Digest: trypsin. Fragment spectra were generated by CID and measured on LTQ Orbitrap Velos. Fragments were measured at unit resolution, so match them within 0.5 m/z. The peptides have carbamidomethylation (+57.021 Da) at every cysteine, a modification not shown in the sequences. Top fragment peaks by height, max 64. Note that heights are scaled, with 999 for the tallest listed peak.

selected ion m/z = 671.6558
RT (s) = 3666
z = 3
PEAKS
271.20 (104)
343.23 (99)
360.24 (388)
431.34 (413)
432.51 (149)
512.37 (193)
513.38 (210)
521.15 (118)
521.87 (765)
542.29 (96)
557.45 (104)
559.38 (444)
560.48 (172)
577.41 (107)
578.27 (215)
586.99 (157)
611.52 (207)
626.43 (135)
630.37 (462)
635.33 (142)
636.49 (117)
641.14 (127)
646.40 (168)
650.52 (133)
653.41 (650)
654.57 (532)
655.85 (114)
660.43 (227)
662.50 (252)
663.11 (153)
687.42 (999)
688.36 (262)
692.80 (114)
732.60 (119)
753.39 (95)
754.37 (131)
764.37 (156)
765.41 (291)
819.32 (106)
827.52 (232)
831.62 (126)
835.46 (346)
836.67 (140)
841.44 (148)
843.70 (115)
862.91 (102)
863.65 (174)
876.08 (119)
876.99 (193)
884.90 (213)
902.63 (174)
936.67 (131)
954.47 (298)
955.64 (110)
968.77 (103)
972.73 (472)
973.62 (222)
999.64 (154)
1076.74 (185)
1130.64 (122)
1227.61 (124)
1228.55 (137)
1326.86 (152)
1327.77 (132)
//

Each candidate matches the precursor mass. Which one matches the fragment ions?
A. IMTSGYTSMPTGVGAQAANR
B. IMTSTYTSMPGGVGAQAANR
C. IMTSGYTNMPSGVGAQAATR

It is A, IMTSGYTSMPTGVGAQAANR. b and y ions matched to peaks: 15 for A, 9 for B and 5 for C.

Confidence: 99%
Marked peaks: {"y3": 360.24, "y4": 431.34, "y5": 559.38, "y6": 630.37, "y7": 687.42, "y12++": 586.99, "y18++": 884.90, "b6": 653.41, "b7": 754.37, "b8": 841.44, "b12": 1227.61, "b17++": 827.52, "b18++": 862.91, "y2-H2O": 271.20, "y3-NH3": 343.23, "b6-H2O": 635.33, "b9-H2O": 954.47, "y4 M+1": 432.51, "y5 M+1": 560.48, "y7 M+1": 688.36, "b9-H2O M+1": 955.64}